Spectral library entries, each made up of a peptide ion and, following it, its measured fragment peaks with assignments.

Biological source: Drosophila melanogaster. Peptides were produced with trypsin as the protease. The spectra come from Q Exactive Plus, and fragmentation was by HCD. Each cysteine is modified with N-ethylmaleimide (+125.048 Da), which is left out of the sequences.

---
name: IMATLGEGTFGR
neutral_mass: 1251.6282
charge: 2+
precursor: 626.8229
peaks:
  87.100: 9
  90.095: 25
  97.241: 8
  101.072: 15
  102.055: 12  # imm(E)
  104.053: 13  # imm(M)
  105.066: 9
  110.072: 30
  120.081: 18  # imm(F)
  129.103: 19
  136.076: 21
  137.117: 100
  143.082: 12
  147.113: 9
  155.127: 15
  169.134: 56
  173.092: 9
  175.119: 12  # y_1+
  185.128: 22
  185.165: 12
  197.129: 11
  201.124: 11
  203.066: 11
  212.103: 10
  213.160: 8
  215.139: 9
  216.098: 37
  217.137: 94  # a_2+
  226.164: 8
  238.164: 11
  244.093: 10  # internal GEG
  245.132: 59  # b_2+
  249.160: 9
  268.166: 10
  272.124: 9
  284.196: 8
  312.156: 12
  316.151: 37
  316.169: 15  # b_3+
  329.182: 12
  343.161: 14
  397.280: 12
  399.206: 20  # b_4-H2O+
  413.239: 9
  417.216: 15  # b_4+
  455.772: 8
  497.318: 16
  526.322: 13
  537.279: 28  # y_5+
  610.401: 8
  639.407: 15
  666.319: 10  # y_6+
  723.342: 96  # y_7+
  724.443: 18
  752.491: 26
  795.482: 14
  836.427: 41  # y_8+
  838.488: 49
  909.564: 8
  937.471: 33  # y_9+
  937.557: 18
  967.583: 14
  1008.511: 81  # y_10+
  1139.555: 10  # y_11+
Assignment confidence: confident, 99%

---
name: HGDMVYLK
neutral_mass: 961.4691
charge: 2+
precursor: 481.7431
peaks:
  70.066: 7
  72.082: 19  # imm(V)
  74.061: 4
  84.045: 4
  84.082: 17  # imm(K-NH3)
  86.061: 11
  86.097: 100  # imm(L/I)
  90.095: 5
  101.072: 8
  110.072: 56  # imm(H)
  120.081: 7
  129.066: 5
  129.103: 35  # y_1-H2O+
  130.087: 19  # y_1-NH3+
  136.076: 30  # imm(Y)
  137.117: 6
  138.066: 4
  147.113: 41  # y_1+
  155.127: 8
  157.134: 15
  159.113: 6
  175.119: 5
  180.102: 17
  183.077: 5
  185.128: 14
  186.088: 4
  195.088: 8  # b_2+
  200.103: 5
  201.124: 4
  207.113: 3
  214.119: 7
  244.166: 3
  257.161: 9
  260.197: 15  # y_2+
  267.109: 5
  268.211: 8
  271.151: 3
  310.115: 4  # b_3+
  324.131: 6
  390.230: 7
  403.233: 5
  423.260: 5  # y_3+
  441.156: 5  # b_4+
  450.732: 4
  453.294: 19
  454.205: 5
  471.738: 8
  512.230: 4  # a_5+
  529.310: 7
  531.259: 4
  540.224: 22  # b_5+
  547.255: 4
  614.295: 4
  629.376: 3
  642.395: 5
  656.298: 5
  678.294: 9
  703.287: 24  # b_6+
  704.335: 11
  777.359: 5
  788.375: 4  # a_7+
  816.370: 7  # b_7+
  825.418: 10  # y_7+
  851.369: 6
Assignment confidence: confident, 99%

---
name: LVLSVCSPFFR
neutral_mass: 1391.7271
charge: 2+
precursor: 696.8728
peaks:
  97.933: 3
  101.071: 4
  102.055: 5
  110.072: 5
  118.611: 4
  120.081: 16  # imm(F)
  129.103: 11
  131.175: 3
  136.076: 11
  137.117: 4
  146.097: 3
  147.113: 3
  159.113: 4  # internal SV-CO
  169.097: 2  # internal SV-H2O
  169.134: 3
  171.113: 3
  173.129: 9  # internal LS-CO
  175.119: 9  # y_1+
  183.113: 3  # internal LS-H2O
  183.149: 2
  185.128: 4
  185.165: 93  # a_2+
  187.108: 3  # internal SV
  197.129: 3
  199.181: 3
  200.140: 4
  201.124: 18  # internal LS
  213.160: 100  # b_2+
  215.139: 3
  228.134: 4
  229.119: 3
  259.181: 8
  281.223: 3
  282.181: 16  # internal VLS-H2O
  287.176: 4
  300.192: 5  # internal VLS
  326.244: 10  # b_3+
  328.133: 3  # internal VC
  381.250: 7
  388.223: 3
  395.266: 12  # b_4-H2O+
  413.276: 7  # b_4+
  490.737: 4  # y_7++
  494.334: 4  # b_5-H2O+
  549.281: 2  # y_4-NH3+
  566.309: 13  # y_4+
  590.793: 3  # y_9++
  653.341: 20  # y_5+
  739.384: 3
  755.444: 3
  764.357: 3
  810.423: 3
  829.372: 2
  881.398: 62  # y_6+
  911.469: 5
  918.508: 3
  955.559: 3
  967.419: 3
  980.467: 30  # y_7+
  1049.491: 2  # y_8-H2O+
  1067.499: 69  # y_8+
  1107.636: 4
  1163.572: 2
  1180.583: 58  # y_9+
Assignment confidence: confident, 99%

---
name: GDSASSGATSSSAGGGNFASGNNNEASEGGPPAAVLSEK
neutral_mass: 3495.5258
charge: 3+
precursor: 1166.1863
peaks:
  258.145: 2  # y_2-H2O+
  276.156: 3  # y_2+
  313.115: 2  # b_4-H2O+
  363.188: 17  # y_3+
  418.157: 2  # b_5+
  436.255: 2  # internal PPAAV
  456.264: 9  # y_9++
  476.272: 19  # y_4+
  575.340: 7  # y_5+
  597.227: 3
  615.237: 4  # b_8-H2O+
  633.248: 4  # b_8+
  646.377: 11  # y_6+
  687.269: 2
  698.275: 2
  716.285: 5  # b_9-H2O+
  734.296: 5  # b_9+
  785.305: 2
  803.316: 3  # b_10-H2O+
  814.467: 6  # y_8+
  821.329: 3  # b_10+
  872.338: 2
  890.349: 3  # b_11-H2O+
  908.358: 2  # b_11+
  911.520: 32  # y_9+
  920.932: 2  # y_19++
  921.447: 2
  955.945: 2  # y_20-NH3++
  964.455: 5  # y_20++
  968.541: 16  # y_10+
  977.380: 2  # b_12-H2O+
  995.387: 2  # b_12+
  999.975: 3  # y_21++
  1025.563: 40  # y_11+
  1030.407: 4
  1048.419: 5  # b_13-H2O+
  1066.427: 5  # b_13+
  1093.434: 2
  1105.439: 2  # b_14-H2O+
  1119.450: 2
  1123.450: 2  # b_14+
  1150.065: 3
  1154.607: 13  # y_12+
  1157.064: 3
  1158.566: 18
  1159.067: 100
  1208.050: 3
  1216.061: 6  # y_26++
  1241.638: 27  # y_13+
  1312.676: 18  # y_14+
  1351.532: 3  # b_17+
  1441.719: 5  # y_15+
  1480.592: 3  # b_18-H2O+
  1498.600: 3  # b_18+
  1533.611: 2
  1551.635: 4  # b_19-H2O+
  1552.630: 4  # b_19-H2O+ isotope
  1555.767: 2  # y_16+
  1569.641: 4  # b_19+
  1570.647: 4  # b_19+ isotope
  1638.657: 2  # b_20-H2O+
  1657.666: 2
  1840.870: 2  # y_19+
  1927.901: 3  # y_20+
Assignment confidence: confident, 99%

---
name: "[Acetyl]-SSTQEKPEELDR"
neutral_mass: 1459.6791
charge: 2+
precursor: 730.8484
peaks:
  101.071: 4  # imm(Q)
  129.103: 10
  136.076: 5
  137.116: 6
  143.082: 4
  153.066: 5
  155.127: 4
  171.077: 4
  175.119: 36  # y_1+
  185.128: 9
  199.071: 6  # b_2-H2O+
  230.114: 6  # internal TQ
  240.135: 8  # internal EK-H2O
  244.166: 6
  249.160: 6
  258.109: 12  # internal QE
  258.145: 5  # internal EK
  282.109: 10
  282.181: 11
  298.213: 8
  300.119: 31  # b_3-H2O+
  300.192: 19
  317.146: 7  # internal STQ
  318.130: 13  # b_3+
  318.191: 28
  321.177: 5
  359.156: 4  # internal TQE
  385.281: 6
  395.265: 17
  401.288: 7
  403.230: 8  # y_3+
  410.168: 8
  413.276: 14
  428.178: 12  # b_4-H2O+
  431.275: 13
  443.736: 9  # y_7++
  446.188: 13  # b_4+
  477.271: 4
  516.314: 14
  532.273: 8  # y_4+
  532.322: 17
  548.749: 24
  558.330: 4
  563.283: 4  # y_9-H2O++
  563.773: 7  # y_9-NH3++
  572.287: 6  # y_9++
  575.232: 15  # b_5+
  576.339: 5
  580.748: 70
  622.810: 13  # y_10++
  638.337: 4
  666.326: 14  # y_11++
  707.867: 24
  712.397: 5
  712.837: 15
  720.881: 4
  721.842: 25  # precursor-H2O++
  722.341: 28  # precursor-H2O++ isotope
  758.368: 100  # y_6+
  886.463: 28  # y_7+
  1015.505: 22  # y_8+
  1126.536: 4  # y_9-NH3+
  1143.564: 8  # y_9+
  1286.578: 11  # b_11+
Assignment confidence: confident, 99%

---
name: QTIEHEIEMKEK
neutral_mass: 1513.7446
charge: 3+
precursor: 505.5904
peaks:
  110.072: 19  # imm(H)
  129.103: 45  # y_1-H2O+
  130.087: 11  # y_1-NH3+
  136.076: 39
  137.117: 8
  140.071: 9
  147.113: 18  # y_1+
  155.127: 7
  175.072: 14
  185.092: 12
  185.128: 12
  197.129: 8  # internal TI-H2O
  199.144: 8
  203.066: 7
  212.103: 6  # b_2-H2O+
  215.139: 15  # internal TI
  243.134: 8  # internal IE
  249.098: 5  # internal EH-H2O
  258.145: 8  # y_2-H2O+
  263.139: 6
  267.109: 9  # internal EH
  268.149: 7  # y_4++
  276.156: 9  # y_2+
  296.148: 15  # b_5-H2O++
  308.161: 6
  346.672: 6
  360.669: 26  # b_6-H2O++
  394.702: 5
  403.708: 6
  404.251: 8  # y_3+
  417.212: 6  # b_7-H2O++
  454.231: 10  # b_4-H2O+
  481.733: 6  # b_8-H2O++
  493.582: 22
  493.914: 24
  496.300: 25
  499.586: 87  # precursor-H2O+++
  499.918: 100  # precursor-NH3+++
  509.237: 5  # internal IEHE
  522.264: 23  # y_8++
  535.291: 17  # y_4+
  541.298: 10
  577.780: 18  # y_9-H2O++
  586.785: 15  # y_9++
  591.289: 5  # b_5-H2O+
  642.345: 21
  643.342: 23
  643.828: 12
  646.324: 7  # y_5-H2O+
  664.334: 25  # y_5+
  676.318: 7  # b_11-NH3++
  693.851: 10  # y_11++
  720.331: 6  # b_6-H2O+
  721.316: 15  # b_6-NH3+
  749.368: 6
  770.415: 13
  771.400: 12
  777.419: 15  # y_6+
  783.409: 8
  805.410: 7
  806.411: 18
  834.403: 6  # b_7-NH3+
  906.461: 13  # y_7+
  963.445: 7  # b_8-NH3+
Assignment confidence: confident, 99%